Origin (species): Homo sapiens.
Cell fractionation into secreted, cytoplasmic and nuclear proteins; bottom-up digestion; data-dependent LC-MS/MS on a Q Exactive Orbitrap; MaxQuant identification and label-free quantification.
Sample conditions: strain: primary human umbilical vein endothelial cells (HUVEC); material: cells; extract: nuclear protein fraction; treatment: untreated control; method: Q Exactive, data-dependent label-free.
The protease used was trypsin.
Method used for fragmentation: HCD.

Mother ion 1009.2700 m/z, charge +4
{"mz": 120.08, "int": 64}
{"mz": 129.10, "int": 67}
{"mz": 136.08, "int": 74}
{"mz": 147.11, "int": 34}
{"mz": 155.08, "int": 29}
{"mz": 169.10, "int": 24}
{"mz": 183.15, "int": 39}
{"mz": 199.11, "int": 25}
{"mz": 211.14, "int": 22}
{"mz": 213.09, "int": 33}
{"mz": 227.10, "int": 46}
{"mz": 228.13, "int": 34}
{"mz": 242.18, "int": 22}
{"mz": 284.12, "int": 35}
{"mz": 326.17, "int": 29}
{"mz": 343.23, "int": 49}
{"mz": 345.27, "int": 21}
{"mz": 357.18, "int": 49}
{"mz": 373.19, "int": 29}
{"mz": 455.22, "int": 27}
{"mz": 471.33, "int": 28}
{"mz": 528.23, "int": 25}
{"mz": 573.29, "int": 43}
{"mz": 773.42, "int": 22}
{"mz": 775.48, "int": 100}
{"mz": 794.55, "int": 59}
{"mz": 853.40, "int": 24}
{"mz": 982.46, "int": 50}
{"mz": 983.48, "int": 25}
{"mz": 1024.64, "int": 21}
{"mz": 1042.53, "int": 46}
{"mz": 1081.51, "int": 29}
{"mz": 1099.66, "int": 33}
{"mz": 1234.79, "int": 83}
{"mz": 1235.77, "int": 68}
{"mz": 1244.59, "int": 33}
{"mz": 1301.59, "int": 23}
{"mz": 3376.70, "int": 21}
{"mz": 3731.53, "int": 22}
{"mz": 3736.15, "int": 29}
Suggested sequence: KYYPTAEEVYGPEVETIVQEEDTQPLTEPIIKPVK isolated at M+1
Reliability: 85%
Alternatives: something else - 15%
PTMs: none
Formula: C184H286N40O61
Monoisotopic mass: 4032.0507 Da
Share of listed intensity explained: 48%
Protein match: 116 kDa U5 small nuclear ribonucleoprotein component (EFTUD2, Q15029)
Position in protein: 64-98
Protein's organism: Homo sapiens
Precursor neutral mass: 4033.051 Da (M+1 peak)
Residues the ladder does not order: K1-Y3, P4-E7, P12-Q24, P25-L26, T27-E28, P29-I31, P33-V34
Assignments:
{"mz": 120.08, "int": 64} [?]
{"mz": 129.10, "int": 67} [y(1)-H2O]
{"mz": 136.08, "int": 74} [immonium Y]
{"mz": 147.11, "int": 34} [y(1)]
{"mz": 155.08, "int": 29} [?]
{"mz": 169.10, "int": 24} [?]
{"mz": 183.15, "int": 39} [?]
{"mz": 199.11, "int": 25} [?]
{"mz": 211.14, "int": 22} [?]
{"mz": 213.09, "int": 33} [?]
{"mz": 227.10, "int": 46} [?]
{"mz": 228.13, "int": 34} [?]
{"mz": 242.18, "int": 22} [?]
{"mz": 284.12, "int": 35} [internal GPE]
{"mz": 326.17, "int": 29} [internal PEV]
{"mz": 343.23, "int": 49} [y(3)]
{"mz": 345.27, "int": 21} [?]
{"mz": 357.18, "int": 49} [internal VQE]
{"mz": 373.19, "int": 29} [?]
{"mz": 455.22, "int": 27} [b(3)]
{"mz": 471.33, "int": 28} [y(4)]
{"mz": 528.23, "int": 25} [internal PTAEE]
{"mz": 573.29, "int": 43} [?]
{"mz": 773.42, "int": 22} [?]
{"mz": 775.48, "int": 100} [?]
{"mz": 794.55, "int": 59} [y(7)]
{"mz": 853.40, "int": 24} [b(7)]
{"mz": 982.46, "int": 50} [b(8)]
{"mz": 983.48, "int": 25} [?]
{"mz": 1024.64, "int": 21} [y(9)]
{"mz": 1042.53, "int": 46} [?]
{"mz": 1081.51, "int": 29} [b(9)]
{"mz": 1099.66, "int": 33} [?]
{"mz": 1234.79, "int": 83} [y(11)]
{"mz": 1235.77, "int": 68} [?]
{"mz": 1244.59, "int": 33} [b(10)]
{"mz": 1301.59, "int": 23} [b(11)]
{"mz": 3376.70, "int": 21} [?]
{"mz": 3731.53, "int": 22} [?]
{"mz": 3736.15, "int": 29} [?]